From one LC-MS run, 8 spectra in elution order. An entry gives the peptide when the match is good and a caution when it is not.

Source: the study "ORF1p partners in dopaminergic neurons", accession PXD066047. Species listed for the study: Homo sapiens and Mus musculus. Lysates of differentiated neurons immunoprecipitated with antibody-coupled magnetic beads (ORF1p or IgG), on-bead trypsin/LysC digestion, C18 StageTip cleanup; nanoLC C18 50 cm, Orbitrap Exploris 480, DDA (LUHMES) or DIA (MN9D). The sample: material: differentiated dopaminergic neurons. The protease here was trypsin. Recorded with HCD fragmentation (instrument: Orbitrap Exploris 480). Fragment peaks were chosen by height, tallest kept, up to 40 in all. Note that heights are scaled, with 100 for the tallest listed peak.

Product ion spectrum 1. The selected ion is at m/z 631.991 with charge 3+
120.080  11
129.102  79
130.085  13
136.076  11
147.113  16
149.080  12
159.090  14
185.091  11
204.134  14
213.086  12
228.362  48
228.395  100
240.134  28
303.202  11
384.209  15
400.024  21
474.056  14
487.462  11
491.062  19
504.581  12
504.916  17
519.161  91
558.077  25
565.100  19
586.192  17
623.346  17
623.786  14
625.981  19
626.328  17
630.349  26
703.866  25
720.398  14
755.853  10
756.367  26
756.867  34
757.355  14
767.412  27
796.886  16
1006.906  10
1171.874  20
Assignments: 147.113 (y1), 204.134 (y2), 303.202 (y3), 630.349 (y7), 767.412 (y8), 384.209 (y8 2+), 703.866 (y14 2+), 129.102 (y1-H2O), 130.085 (y1-NH3), 213.086 (b2-H2O), 625.981 (precursor-H2O 3+), 120.080 (imm. F)
Top candidate: ETEKFGQGIHHAAGQVGK [90%]
Formula: C82H128N26O26
Protein's organism: Homo sapiens

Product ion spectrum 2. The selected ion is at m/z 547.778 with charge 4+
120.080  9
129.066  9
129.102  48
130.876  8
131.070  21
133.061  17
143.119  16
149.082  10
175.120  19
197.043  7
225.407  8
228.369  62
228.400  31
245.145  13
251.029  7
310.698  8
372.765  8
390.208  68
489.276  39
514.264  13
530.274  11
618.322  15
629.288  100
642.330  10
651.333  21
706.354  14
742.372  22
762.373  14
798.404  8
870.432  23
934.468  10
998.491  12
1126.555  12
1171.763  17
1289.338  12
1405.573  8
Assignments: 175.120 (y1), 390.208 (y3), 489.276 (y4), 245.145 (y4 2+), 618.322 (y5), 762.373 (y7), 934.468 (y9), 514.264 (b4), 629.288 (b5), 742.372 (b6), 870.432 (b7), 998.491 (b8), 1126.555 (b9), 651.333 (y12-NH3 2+), 120.080 (b2-NH3 2+)
Top candidate: RVEEDIQQQKATGSEVSQR [99%]
Formula: C88H150N30O35
Protein's organism: Homo sapiens

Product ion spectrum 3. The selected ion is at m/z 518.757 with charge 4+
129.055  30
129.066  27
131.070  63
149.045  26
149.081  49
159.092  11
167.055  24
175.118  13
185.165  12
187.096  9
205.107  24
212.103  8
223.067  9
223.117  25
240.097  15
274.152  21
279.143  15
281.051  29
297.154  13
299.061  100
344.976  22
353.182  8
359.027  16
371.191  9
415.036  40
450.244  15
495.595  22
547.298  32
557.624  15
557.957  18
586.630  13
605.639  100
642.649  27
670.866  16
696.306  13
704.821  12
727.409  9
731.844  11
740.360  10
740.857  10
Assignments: 175.118 (y1), 450.244 (y3), 547.298 (y4), 274.152 (y4 2+), 495.595 (y13 3+), 557.624 (y14 3+), 586.630 (y15 3+), 605.639 (y16 3+), 240.097 (b2-H2O), 704.821 (b13-H2O 2+), 212.103 (int GPG), 159.092 (imm. W), 557.957 (y14 3+ isotope)
Top candidate: EQGSWGREERGPGVPFQR [90%]
Formula: C89H134N30O28
Protein's organism: Homo sapiens

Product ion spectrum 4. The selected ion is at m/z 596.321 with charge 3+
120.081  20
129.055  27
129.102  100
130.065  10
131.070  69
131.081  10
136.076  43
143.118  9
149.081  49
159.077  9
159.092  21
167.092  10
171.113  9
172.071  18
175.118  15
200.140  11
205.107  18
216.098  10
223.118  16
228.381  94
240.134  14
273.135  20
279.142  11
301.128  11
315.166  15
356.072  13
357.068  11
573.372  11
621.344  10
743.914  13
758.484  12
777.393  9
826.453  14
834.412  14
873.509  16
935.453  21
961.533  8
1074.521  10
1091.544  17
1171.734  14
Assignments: 175.118 (y1), 573.372 (y5), 758.484 (y7), 873.509 (y8), 743.914 (y13 2+), 301.128 (b2), 621.344 (y11-H2O 2+), 273.135 (a2), 159.092 (imm. W)
Top candidate: NWNIEEKDGKTAILR [90%]
Formula: C78H127N23O25
Protein's organism: Homo sapiens

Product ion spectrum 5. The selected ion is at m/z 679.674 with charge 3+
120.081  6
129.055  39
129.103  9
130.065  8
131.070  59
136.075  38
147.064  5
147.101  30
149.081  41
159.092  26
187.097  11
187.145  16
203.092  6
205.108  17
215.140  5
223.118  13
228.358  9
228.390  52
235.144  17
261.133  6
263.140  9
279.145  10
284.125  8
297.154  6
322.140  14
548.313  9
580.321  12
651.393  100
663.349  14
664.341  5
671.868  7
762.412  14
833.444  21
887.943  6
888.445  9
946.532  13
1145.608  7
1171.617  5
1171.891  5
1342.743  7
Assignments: 548.313 (y5), 663.349 (y6), 762.412 (y7), 833.444 (y8), 946.532 (y9), 1342.743 (y13), 671.868 (y13 2+), 887.943 (y17 2+), 263.140 (b2), 129.103 (y1-H2O), 235.144 (a2), 284.125 (int PAD), 136.075 (imm. Y), 888.445 (y17 2+ isotope)
Top candidate: YVM[Oxidation]GNNPADLLAVDSRTGK [90%]
Formula: C86H141N25O30S
Protein's organism: Homo sapiens

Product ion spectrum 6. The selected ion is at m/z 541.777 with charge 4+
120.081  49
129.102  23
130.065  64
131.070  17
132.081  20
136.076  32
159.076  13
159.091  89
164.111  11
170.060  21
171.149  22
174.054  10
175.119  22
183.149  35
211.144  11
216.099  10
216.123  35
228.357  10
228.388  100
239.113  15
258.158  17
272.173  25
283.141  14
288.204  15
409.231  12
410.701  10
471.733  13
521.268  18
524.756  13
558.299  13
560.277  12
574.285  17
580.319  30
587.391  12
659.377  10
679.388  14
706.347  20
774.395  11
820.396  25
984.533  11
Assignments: 175.119 (y1), 216.123 (y4 2+), 560.277 (y5), 820.396 (y7), 410.701 (y7 2+), 136.076 (imm. Y), 159.091 (imm. W)
Top candidate: MSAAEAVKEKWLPYEAGQR [60%]

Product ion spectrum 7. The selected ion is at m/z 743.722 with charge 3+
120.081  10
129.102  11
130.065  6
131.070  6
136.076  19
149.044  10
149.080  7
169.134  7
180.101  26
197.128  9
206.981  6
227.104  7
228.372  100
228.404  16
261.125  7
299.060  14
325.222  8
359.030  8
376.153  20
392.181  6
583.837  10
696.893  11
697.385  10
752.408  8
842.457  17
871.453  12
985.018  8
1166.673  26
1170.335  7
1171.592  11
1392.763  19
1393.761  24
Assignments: 842.457 (y6), 1166.673 (y9), 583.837 (y9 2+), 1392.763 (y11), 696.893 (y11 2+), 985.018 (y16 2+), 261.125 (b2), 376.153 (b3), 752.408 (y12-NH3 2+), 197.128 (b2-CH4SO), 325.222 (int PVK), 392.181 (int DLY), 120.081 (imm. F), 136.076 (imm. Y), 1393.761 (y11 isotope)
Top candidate: IM[Oxidation]DLYGQPEPVKPFLFYR [90%]
Formula: C107H157N23O27S
Protein's organism: Homo sapiens

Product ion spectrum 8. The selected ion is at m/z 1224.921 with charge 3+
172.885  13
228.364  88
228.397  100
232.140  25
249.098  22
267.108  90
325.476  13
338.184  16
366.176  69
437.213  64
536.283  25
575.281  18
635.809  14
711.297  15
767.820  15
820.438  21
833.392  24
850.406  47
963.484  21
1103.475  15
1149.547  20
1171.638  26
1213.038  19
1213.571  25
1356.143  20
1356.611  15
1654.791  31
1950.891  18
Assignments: 232.140 (y2), 820.438 (y9), 1149.547 (y12), 575.281 (y12 2+), 833.392 (y17 2+), 1950.891 (y20), 267.108 (b2), 366.176 (b3), 437.213 (b4), 536.283 (b5), 850.406 (b8), 963.484 (b9), 249.098 (b2-H2O), 338.184 (a3)
Top candidate: [Acetyl]-SHVAVENALGLDQQFAGLDLNSSDNQSGGSTASKGR [90%]
Formula: C151H242N48O59